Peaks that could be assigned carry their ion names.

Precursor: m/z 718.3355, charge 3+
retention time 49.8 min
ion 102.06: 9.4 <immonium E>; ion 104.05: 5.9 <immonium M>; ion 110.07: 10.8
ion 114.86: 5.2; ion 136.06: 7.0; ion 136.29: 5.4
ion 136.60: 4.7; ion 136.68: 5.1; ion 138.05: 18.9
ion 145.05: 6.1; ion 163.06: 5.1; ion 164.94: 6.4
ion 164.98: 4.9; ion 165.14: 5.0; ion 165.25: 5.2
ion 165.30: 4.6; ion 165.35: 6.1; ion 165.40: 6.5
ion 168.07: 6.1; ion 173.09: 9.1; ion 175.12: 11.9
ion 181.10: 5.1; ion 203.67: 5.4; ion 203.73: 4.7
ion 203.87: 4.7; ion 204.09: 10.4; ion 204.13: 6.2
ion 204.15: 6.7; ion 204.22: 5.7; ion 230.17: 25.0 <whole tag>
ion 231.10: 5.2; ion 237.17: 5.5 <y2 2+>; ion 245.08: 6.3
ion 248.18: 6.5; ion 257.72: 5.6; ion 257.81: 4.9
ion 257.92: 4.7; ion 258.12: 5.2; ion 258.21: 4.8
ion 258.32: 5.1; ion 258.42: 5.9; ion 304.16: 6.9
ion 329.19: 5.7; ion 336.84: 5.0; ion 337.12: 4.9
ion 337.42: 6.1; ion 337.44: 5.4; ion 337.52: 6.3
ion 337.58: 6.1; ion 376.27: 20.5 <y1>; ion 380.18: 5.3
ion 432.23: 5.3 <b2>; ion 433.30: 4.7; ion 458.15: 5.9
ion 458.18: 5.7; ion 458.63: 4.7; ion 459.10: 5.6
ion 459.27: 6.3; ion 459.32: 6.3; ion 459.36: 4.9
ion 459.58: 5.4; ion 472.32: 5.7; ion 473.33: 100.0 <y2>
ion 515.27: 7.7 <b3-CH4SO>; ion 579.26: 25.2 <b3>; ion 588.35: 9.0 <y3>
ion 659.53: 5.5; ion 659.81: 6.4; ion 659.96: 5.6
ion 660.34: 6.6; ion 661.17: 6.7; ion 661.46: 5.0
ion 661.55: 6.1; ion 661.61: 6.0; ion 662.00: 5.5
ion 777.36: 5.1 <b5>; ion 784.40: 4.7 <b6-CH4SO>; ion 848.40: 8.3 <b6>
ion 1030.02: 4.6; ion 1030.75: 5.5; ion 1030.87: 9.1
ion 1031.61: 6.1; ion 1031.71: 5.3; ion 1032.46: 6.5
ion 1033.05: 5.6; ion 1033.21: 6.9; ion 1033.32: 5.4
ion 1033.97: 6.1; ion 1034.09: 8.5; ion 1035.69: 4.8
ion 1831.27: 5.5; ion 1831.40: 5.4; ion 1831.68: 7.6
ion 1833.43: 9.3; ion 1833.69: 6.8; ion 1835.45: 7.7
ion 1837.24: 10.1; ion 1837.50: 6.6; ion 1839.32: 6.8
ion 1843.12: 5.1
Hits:
* [+229.1629]-DSM[+15.9949]PTATEGDDEADPK[+229.1629] | 90%
Formula: C82[13C]8H143N19[15N]2O37S; Theoretical neutral mass: 2151.9884 Da; Backbone bonds with an ion: 7 of 15; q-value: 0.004; Protein match: Selenocysteine-specific elongation factor (Eefsec, Q9JHW4); Location: 369-384; Taxon: Mus musculus; Precursor neutral mass: 2151.985 Da

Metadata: Sample from Mus musculus. The sample: material: primary lung fibroblasts; tmt channels: control, hypoosmotic, hyperosmotic, low temperature, high temperature (duplicates) mixed in one run. Proteolysis: trypsin. The instrument was Q Exactive, and the fragmentation method was HCD.